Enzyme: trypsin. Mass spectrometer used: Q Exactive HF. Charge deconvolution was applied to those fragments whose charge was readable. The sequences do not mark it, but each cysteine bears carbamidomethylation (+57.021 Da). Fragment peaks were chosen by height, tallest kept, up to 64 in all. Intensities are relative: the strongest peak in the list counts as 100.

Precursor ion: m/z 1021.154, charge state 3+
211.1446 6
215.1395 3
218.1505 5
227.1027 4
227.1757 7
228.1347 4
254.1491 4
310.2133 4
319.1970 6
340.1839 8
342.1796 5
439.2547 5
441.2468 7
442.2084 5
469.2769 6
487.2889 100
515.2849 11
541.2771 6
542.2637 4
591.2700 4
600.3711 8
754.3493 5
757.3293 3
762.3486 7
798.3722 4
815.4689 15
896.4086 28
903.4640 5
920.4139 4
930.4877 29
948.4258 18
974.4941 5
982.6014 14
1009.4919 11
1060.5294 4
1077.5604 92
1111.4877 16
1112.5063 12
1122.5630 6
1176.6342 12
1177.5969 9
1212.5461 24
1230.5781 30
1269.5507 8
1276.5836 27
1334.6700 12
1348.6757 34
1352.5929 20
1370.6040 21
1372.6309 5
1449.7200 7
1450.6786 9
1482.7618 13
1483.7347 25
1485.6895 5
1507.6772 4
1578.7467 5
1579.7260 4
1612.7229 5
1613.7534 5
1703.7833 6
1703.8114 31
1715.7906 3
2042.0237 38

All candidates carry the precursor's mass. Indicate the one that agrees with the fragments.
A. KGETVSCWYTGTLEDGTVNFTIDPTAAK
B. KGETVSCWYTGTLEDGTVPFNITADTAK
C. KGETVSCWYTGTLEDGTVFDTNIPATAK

C = KGETVSCWYTGTLEDGTVFDTNIPATAK. b and y ions matched: 16 for A, 16 for B and 19 for C.

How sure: very strong, 99%
Fragment assignments: internal IP (211.1446) | internal TL (215.1395) | y2 (218.1505) | internal NI (228.1347) | y3 (319.1970) | y5-H2O (469.2769) | y5 (487.2889) | b5 (515.2849) | y6 (600.3711) | b7 (762.3486) | y8 (815.4689) | y9 (930.4877) | b8 (948.4258) | y10-NH3 (1060.5294) | y10 (1077.5604) | b9 (1111.4877) | y11 (1176.6342) | b10 (1212.5461) | y22 2+ (1230.5781) | b11 (1269.5507) | b12-H2O (1352.5929) | b12 (1370.6040) | y14 (1449.7200) | y15 (1578.7467) | b14 (1612.7229)